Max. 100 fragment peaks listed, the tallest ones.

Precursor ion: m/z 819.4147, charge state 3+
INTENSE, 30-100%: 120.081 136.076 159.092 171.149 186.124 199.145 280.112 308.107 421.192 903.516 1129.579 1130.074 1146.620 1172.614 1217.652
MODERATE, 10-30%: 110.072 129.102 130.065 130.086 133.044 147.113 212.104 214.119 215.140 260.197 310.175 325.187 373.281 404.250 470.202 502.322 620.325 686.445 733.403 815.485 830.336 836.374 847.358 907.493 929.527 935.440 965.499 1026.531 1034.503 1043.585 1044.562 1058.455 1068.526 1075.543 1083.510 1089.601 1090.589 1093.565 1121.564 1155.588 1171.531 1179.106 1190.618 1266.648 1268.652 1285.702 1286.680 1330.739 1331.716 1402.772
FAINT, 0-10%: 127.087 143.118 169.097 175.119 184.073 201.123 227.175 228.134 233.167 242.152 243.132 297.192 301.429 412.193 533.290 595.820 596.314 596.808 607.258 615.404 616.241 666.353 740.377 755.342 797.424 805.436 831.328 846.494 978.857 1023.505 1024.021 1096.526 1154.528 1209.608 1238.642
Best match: NVGDEGGFAPNILENNEALELLK, high
Molecular formula: C107H170N28O38
Precursor mass error: -0.3 ppm
Bond coverage: 15 of 22
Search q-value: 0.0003
Taxon: Danio rerio
Peak identities:
147.113  y1
260.197  y2
373.281  y3
502.322  y4
615.404  y5
686.445  y6
815.485  y7
929.527  y8
1043.585  y9
1172.614  y10
1285.702  y11
805.436  y14 2+
1093.565  y20 2+
214.119  b2
847.358  b9
1058.455  b11
1171.531  b12
129.102  y1-H2O
130.086  y1-NH3
1155.588  y10-NH3
830.336  b9-NH3
186.124  a2
325.187  PNI internal
120.081  immonium F

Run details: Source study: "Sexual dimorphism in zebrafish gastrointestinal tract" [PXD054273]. The sample was prepared from Danio rerio. Experimental condition: material: gastrointestinal tract. The digestion used trypsin. Instrument and fragmentation method: Q Exactive HF, HCD.